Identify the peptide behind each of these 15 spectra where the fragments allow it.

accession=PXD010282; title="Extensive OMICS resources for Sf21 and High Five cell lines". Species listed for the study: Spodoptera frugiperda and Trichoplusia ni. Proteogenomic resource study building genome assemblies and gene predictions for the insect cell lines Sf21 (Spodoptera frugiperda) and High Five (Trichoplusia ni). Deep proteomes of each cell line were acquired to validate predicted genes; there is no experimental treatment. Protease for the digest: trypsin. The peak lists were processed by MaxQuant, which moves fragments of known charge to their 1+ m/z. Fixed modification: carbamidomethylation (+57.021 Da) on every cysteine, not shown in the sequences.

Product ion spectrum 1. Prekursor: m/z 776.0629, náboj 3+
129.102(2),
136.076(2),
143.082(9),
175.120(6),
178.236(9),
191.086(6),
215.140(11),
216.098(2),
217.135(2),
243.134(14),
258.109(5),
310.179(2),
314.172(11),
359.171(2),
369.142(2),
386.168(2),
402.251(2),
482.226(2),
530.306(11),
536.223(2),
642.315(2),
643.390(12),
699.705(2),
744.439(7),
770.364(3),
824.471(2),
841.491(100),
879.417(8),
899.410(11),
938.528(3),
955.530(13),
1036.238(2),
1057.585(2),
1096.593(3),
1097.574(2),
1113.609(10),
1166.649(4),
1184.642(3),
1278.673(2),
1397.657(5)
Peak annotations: [(175.12, "y1+ +R"), (402.25, "y3+ +QV"), (530.31, "y4+ +Q"), (643.39, "y5+ +L"), (744.44, "y6+ +T"), (841.49, "y7+ +P"), (955.53, "y8+ +N"), (1113.61, "y10+ +GT"), (1184.64, "y11+ +A"), (243.13, "b2+ +LE"), (314.17, "b3+ +A"), (642.32, "b6+ +AEQ"), (770.36, "b8+ +GA"), (899.41, "b9+ +E"), (824.47, "y7-NH3+"), (215.14, "a2+"), (143.08, "internal AA"), (216.10, "internal TN"), (258.11, "internal EQ"), (386.17, "internal AEQG")]
Shortlist:
* LEAAEQGAELEAGTNPTLQQVR at M+1 [near certain, 99%]
Chemical formula: C97H161N29O37
Backbone bonds with an ion: 14 of 21
Precursor neutral mass: 2325.167 Da (M+1 peak)

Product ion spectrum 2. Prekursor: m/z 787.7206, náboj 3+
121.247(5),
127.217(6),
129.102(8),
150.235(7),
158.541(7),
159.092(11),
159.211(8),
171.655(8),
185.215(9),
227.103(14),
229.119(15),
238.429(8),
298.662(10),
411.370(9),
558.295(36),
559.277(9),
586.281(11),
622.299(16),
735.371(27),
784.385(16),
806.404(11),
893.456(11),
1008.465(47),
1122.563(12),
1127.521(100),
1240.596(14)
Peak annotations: [(622.30, "y5+"), (735.37, "y6+ +L"), (806.40, "y7+ +A"), (893.46, "y8+ +S"), (1008.47, "y9+ +D"), (558.30, "b5+"), (784.39, "b7+ +PE"), (1127.52, "b10+ +LDD"), (1240.60, "b11+ +L"), (129.10, "y1-H2O+"), (227.10, "internal PE"), (229.12, "internal LD")]
Shortlist:
* KTNVDPELDDLLDSALQDMTK [very likely, 90%]
Chemical formula: C99H165N25O39S
Backbone bonds with an ion: 9 of 20
Precursor neutral mass: 2360.140 Da
Specificity: one end was not made by the enzyme

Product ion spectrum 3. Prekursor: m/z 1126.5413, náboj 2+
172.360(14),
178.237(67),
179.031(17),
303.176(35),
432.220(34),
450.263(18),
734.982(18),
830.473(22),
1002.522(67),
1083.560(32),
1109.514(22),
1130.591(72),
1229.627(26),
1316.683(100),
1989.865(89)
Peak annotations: [(303.18, "y2+ +QR"), (432.22, "y3+ +E"), (830.47, "y7+"), (1002.52, "y9+ +GD"), (1130.59, "y10+ +Q"), (1316.68, "y12+ +SV")]
Shortlist:
* YAANQCNLSVQGDVLSVEQR at M+1 [very likely, 85%]
* other [long shot, 15%]
Chemical formula: C93H151N29O34S
Backbone bonds with an ion: 6 of 19
Precursor neutral mass: 2251.068 Da (M+1 peak)

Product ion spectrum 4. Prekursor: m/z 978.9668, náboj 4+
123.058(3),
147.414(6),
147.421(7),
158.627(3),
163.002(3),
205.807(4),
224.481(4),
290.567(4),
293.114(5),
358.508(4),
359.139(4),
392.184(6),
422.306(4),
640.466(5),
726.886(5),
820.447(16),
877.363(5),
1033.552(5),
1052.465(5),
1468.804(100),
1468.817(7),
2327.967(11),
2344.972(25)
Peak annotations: [(820.45, "y7+"), (1033.55, "y9+ +NV"), (1468.80, "y14+"), (293.11, "b2+ +EY"), (392.18, "b3+ +V"), (2344.97, "b20+"), (2327.97, "b20-NH3+")]
Shortlist:
* EYVLLHENSKDDAQDDDNQDVPPLGANVTTTEQLK at M+1 [toss-up, 60%]
* other [toss-up, 40%]
Precursor neutral mass: 3911.838 Da (M+1 peak)

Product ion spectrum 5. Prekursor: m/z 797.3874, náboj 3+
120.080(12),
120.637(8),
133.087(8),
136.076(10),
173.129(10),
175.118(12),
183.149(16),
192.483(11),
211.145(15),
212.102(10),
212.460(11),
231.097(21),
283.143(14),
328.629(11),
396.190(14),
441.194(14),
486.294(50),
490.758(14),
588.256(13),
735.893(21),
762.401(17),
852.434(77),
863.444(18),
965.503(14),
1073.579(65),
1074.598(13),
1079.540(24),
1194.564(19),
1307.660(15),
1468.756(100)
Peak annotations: [(175.12, "y1+ +R"), (762.40, "y7+"), (863.44, "y8+ +T"), (1073.58, "y10+ +PL"), (1468.76, "y14+"), (231.10, "b2+ +TE"), (588.26, "b5+ +VEE"), (441.19, "b4-H2O+"), (183.15, "internal PL-CO"), (211.15, "internal PL"), (212.10, "internal PN"), (396.19, "internal PPNS"), (120.08, "immonium F")]
Shortlist:
* TEVEEADFPPNSPLTTAVNAMR at M+1 [very likely, 90%]
Chemical formula: C102H161N27O37S
Backbone bonds with an ion: 7 of 21
Precursor neutral mass: 2389.140 Da (M+1 peak)

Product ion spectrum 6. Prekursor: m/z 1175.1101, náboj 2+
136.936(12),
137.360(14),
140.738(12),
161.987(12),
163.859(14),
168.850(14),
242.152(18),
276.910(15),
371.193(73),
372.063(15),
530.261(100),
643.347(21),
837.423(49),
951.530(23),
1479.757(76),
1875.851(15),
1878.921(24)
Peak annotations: [(530.26, "y5+"), (643.35, "y6+ +I"), (242.15, "b2+ +IQ"), (371.19, "b3+ +E")]
Shortlist:
* IQEVPTEAPPTDEIAIIPNGDK at M+2 [toss-up, 60%]
* other [toss-up, 40%]
Precursor neutral mass: 2348.206 Da (M+2 peak)

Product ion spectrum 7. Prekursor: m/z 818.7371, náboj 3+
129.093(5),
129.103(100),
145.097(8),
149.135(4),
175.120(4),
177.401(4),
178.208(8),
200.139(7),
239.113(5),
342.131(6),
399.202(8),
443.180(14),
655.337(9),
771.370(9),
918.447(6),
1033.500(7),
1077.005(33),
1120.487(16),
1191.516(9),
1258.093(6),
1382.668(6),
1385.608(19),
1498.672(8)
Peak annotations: [(399.20, "y4+"), (771.37, "y8+"), (918.45, "y9+ +F"), (1120.49, "y11+ +SD"), (1191.52, "y12+ +A"), (1385.61, "y14+ +GH"), (1498.67, "y15+ +I"), (1077.01, "y21++"), (145.10, "a2+"), (342.13, "internal PDE"), (443.18, "internal PDET")]
Shortlist:
* TAKPDETIVIGHASDFPSTSHGSV at M+1 [very likely, 90%]
Chemical formula: C106H165N29O38
Backbone bonds with an ion: 8 of 23
Precursor neutral mass: 2453.189 Da (M+1 peak)

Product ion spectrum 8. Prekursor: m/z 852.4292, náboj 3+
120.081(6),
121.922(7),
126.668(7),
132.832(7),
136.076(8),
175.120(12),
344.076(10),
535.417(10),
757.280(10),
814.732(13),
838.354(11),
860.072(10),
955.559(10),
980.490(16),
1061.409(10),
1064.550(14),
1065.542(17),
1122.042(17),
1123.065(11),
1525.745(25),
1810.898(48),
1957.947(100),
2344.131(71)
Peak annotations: [(175.12, "y1+ +R"), (1525.75, "y13+"), (1810.90, "y16+ +AVD"), (1957.95, "y17+ +F"), (1064.55, "y19++ +GI"), (1122.04, "y20++ +D"), (2344.13, "y21+ +T"), (120.08, "immonium F")]
Shortlist:
* LPTDGIFAVDAHLDRPWSATTDR at M+1 [very likely, 90%]
Chemical formula: C113H172N32O36
Backbone bonds with an ion: 7 of 22
Precursor neutral mass: 2554.266 Da (M+1 peak)

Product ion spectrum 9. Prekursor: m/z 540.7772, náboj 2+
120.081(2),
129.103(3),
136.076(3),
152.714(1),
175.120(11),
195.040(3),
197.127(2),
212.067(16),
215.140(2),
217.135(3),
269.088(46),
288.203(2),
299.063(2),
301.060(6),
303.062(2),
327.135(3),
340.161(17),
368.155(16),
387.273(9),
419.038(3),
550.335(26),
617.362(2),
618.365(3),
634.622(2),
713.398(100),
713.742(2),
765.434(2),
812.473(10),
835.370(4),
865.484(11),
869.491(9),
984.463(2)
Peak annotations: [(175.12, "y1+ +R"), (288.20, "y2+ +L"), (387.27, "y3+ +V"), (550.34, "y4+ +Y"), (713.40, "y5+ +Y"), (812.47, "y6+ +V"), (869.49, "y7+ +G"), (212.07, "b2+ +N[Ammonia-loss]N"), (269.09, "b3+ +G"), (368.16, "b4+ +V"), (195.04, "b2-NH3+"), (340.16, "a4+"), (327.14, "internal YY"), (136.08, "immonium Y")]
Shortlist:
* N[Ammonia-loss]NGVYYVLR [long shot, 35%]
* NN[Ammonia-loss]GVYYVLR [long shot, 35%]
* other [long shot, 30%]
Precursor neutral mass: 1079.540 Da

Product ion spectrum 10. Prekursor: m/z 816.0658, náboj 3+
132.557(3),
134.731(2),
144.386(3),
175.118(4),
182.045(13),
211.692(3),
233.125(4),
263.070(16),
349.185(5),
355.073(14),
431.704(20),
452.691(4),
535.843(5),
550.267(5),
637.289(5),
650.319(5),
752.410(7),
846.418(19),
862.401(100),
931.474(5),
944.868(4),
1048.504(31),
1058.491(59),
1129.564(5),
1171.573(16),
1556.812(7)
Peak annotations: [(175.12, "y1+ +R"), (637.29, "y7+"), (862.40, "y9+ +PQ"), (431.70, "y9++"), (1048.50, "y11+ +SV"), (846.42, "b8+"), (1058.49, "b10+ +PD"), (1171.57, "b11+ +I"), (650.32, "b12++ +Q"), (1129.56, "y12-H2O+")]
Shortlist:
* FTTRPGGEPDIQVSVPQSSGSGSR [very likely, 90%]
Chemical formula: C102H164N32O38
Backbone bonds with an ion: 8 of 23
Precursor neutral mass: 2445.176 Da

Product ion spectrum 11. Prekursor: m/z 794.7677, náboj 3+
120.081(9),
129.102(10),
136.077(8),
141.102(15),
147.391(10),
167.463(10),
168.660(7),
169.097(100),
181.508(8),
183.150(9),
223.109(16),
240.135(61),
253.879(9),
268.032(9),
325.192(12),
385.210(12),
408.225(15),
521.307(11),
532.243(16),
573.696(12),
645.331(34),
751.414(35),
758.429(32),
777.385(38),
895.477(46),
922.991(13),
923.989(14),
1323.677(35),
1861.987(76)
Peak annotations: [(532.24, "y4+"), (645.33, "y5+ +I"), (895.48, "y7+ +HL"), (1323.68, "y11+"), (1861.99, "y16+"), (169.10, "b2+ +PA"), (240.14, "b3+ +A"), (408.23, "b5+ +PA"), (521.31, "b6+ +L"), (922.99, "y16-NH3++"), (141.10, "a2+")]
Shortlist:
* PAAPALPINTLTNNVHLINNER [very likely, 90%]
Chemical formula: C104H172N32O32
Backbone bonds with an ion: 8 of 21
Precursor neutral mass: 2381.281 Da

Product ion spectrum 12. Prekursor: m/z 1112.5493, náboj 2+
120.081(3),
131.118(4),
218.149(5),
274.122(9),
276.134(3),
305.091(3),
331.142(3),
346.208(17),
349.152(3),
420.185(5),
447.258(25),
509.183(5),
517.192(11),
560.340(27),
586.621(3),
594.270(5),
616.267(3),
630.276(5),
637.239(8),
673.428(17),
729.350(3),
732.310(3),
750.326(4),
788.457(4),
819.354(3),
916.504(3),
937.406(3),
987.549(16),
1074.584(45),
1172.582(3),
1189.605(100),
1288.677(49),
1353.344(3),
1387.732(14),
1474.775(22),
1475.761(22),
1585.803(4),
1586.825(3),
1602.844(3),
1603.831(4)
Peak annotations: [(218.15, "y2+ +AK"), (346.21, "y4+ +GA"), (447.26, "y5+ +T"), (560.34, "y6+ +L"), (673.43, "y7+ +I"), (788.46, "y8+ +D"), (916.50, "y9+ +Q"), (987.55, "y10+ +A"), (1074.58, "y11+ +S"), (1189.61, "y12+ +N[Deamidated]"), (1288.68, "y13+ +V"), (1387.73, "y14+ +V"), (1474.78, "y15+ +S"), (1602.84, "y16+ +Q"), (274.12, "b2+ +LC"), (331.14, "b3+ +G"), (750.33, "b7+"), (1172.58, "y12-NH3+"), (1585.80, "y16-NH3+"), (732.31, "b7-H2O+"), (819.35, "b8-H2O+"), (276.13, "internal FQ"), (305.09, "internal CGS"), (349.15, "internal GSGF"), (120.08, "immonium F")]
Shortlist:
* LCGSGFQSVVN[Deamidated]SAQDILTGAAK [near certain, 99%]
Chemical formula: C94H154N26O34S
Backbone bonds with an ion: 16 of 21
Precursor neutral mass: 2223.084 Da

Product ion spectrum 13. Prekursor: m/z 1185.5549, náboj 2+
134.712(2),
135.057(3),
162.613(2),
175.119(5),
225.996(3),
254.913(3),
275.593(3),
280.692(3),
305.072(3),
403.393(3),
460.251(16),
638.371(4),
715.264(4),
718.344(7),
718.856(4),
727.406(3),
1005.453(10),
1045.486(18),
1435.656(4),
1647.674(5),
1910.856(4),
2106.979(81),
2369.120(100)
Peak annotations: [(175.12, "y1+ +R"), (460.25, "y4+ +GVE"), (1435.66, "y12+"), (718.34, "y12++"), (2106.98, "y18+"), (1005.45, "b9+"), (1045.49, "y18-NH3++")]
Shortlist:
* YVPPFTNDAFDELERDGVER at M+1 [very likely, 85%]
* other [long shot, 15%]
Chemical formula: C105H153N27O36
Backbone bonds with an ion: 5 of 19
Precursor neutral mass: 2369.095 Da (M+1 peak)

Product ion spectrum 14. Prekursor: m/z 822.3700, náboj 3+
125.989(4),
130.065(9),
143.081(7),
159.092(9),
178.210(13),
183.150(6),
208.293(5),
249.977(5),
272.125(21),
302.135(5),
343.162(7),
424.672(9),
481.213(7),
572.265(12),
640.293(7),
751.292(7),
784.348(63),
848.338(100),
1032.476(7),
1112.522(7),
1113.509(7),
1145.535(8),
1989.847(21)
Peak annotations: [(751.29, "y6+"), (848.34, "y7+ +P"), (424.67, "y7++"), (481.21, "y8++ +L"), (1032.48, "y9+ +A"), (143.08, "b2+ +AA"), (272.13, "b3+ +E"), (343.16, "b4+ +A"), (572.27, "y5-CH4SO+"), (159.09, "immonium W")]
Shortlist:
* AAEAYDPIANEWTALPDM[Oxidation]PCGR at M+1 [very likely, 85%]
* other [long shot, 15%]
Chemical formula: C106H158N28O36S2
Backbone bonds with an ion: 7 of 21
Precursor neutral mass: 2464.088 Da (M+1 peak)

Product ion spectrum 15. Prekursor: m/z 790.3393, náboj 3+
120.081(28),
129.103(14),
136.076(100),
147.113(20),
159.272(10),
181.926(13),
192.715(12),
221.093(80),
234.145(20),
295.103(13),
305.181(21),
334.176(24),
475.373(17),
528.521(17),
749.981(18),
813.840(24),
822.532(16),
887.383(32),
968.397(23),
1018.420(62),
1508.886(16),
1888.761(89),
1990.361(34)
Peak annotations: [(147.11, "y1+ +K"), (234.15, "y2+ +S"), (305.18, "y3+ +A"), (968.40, "y9+"), (813.84, "y14++"), (887.38, "y15++ +F"), (1888.76, "y16+ +D"), (1018.42, "y17++ +F"), (221.09, "b2+ +YG"), (334.18, "b3+ +L"), (129.10, "y1-H2O+"), (120.08, "immonium F"), (136.08, "immonium Y")]
Shortlist:
* YGLFDFEYTHQCQ[Deamidated]GTSEASK [likely, 80%]
* other [long shot, 20%]
Precursor neutral mass: 2367.996 Da